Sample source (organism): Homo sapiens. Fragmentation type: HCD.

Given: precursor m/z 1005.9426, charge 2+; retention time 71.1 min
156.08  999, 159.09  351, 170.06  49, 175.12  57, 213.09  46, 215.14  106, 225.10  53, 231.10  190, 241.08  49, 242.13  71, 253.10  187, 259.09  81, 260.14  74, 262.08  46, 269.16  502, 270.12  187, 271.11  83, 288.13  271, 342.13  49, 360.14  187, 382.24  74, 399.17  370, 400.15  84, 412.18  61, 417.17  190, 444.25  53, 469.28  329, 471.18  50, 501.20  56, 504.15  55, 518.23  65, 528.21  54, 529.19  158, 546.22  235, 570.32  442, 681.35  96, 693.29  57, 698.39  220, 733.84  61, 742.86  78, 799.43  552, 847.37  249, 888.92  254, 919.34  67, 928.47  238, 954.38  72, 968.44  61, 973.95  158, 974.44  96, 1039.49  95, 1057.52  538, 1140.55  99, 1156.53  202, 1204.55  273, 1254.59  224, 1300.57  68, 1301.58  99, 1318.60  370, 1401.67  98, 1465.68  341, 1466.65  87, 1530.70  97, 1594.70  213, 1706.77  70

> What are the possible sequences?
WTEEFNM[Oxidation]EETQTSLLH (high, 99%)

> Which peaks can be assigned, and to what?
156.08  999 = y1, 159.09  351 = immonium W, 170.06  49 = ?, 175.12  57 = ?, 213.09  46 = internal TE-H2O, 215.14  106 = ?, 225.10  53 = ?, 231.10  190 = internal TE, 241.08  49 = internal EE-H2O, 242.13  71 = ?, 253.10  187 = ?, 259.09  81 = internal EE, 260.14  74 = a2, 262.08  46 = internal NM[Oxidation], 269.16  502 = y2, 270.12  187 = b2-H2O, 271.11  83 = ?, 288.13  271 = b2, 342.13  49 = internal TEE-H2O, 360.14  187 = internal TEE, 382.24  74 = y3, 399.17  370 = b3-H2O, 400.15  84 = ?, 412.18  61 = ?, 417.17  190 = b3, 444.25  53 = ?, 469.28  329 = y4, 471.18  50 = ?, 501.20  56 = ?, 504.15  55 = ?, 518.23  65 = a4, 528.21  54 = b4-H2O, 529.19  158 = ?, 546.22  235 = b4, 570.32  442 = y5, 681.35  96 = y6-NH3, 693.29  57 = b5, 698.39  220 = y6, 733.84  61 = ?, 742.86  78 = ?, 799.43  552 = y7, 847.37  249 = ?, 888.92  254 = ?, 919.34  67 = ?, 928.47  238 = y8, 954.38  72 = b7, 968.44  61 = ?, 973.95  158 = p-CH4SO++, 974.44  96 = ?, 1039.49  95 = y9-H2O, 1057.52  538 = y9, 1140.55  99 = y10-CH4SO, 1156.53  202 = ?, 1204.55  273 = y10, 1254.59  224 = y11-CH4SO, 1300.57  68 = y11-H2O, 1301.58  99 = y11-NH3, 1318.60  370 = y11, 1401.67  98 = y12-CH4SO, 1465.68  341 = y12, 1466.65  87 = ?, 1530.70  97 = y13-CH4SO, 1594.70  213 = y13, 1706.77  70 = ?

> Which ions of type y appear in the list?
y1, y2, y3, y4, y5, y6, y7, y8, y9, y10, y11, y12 and y13.

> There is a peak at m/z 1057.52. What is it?
The ion observed at m/z 1057.52 is y9. It represents the last 9 residues (EETQTSLLH), charge 1+.

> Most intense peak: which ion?
You are looking at y1 at m/z 156.08, which corresponds to the last residue (H), charge 1+.

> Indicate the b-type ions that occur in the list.
b2, b3, b4, b5 and b7.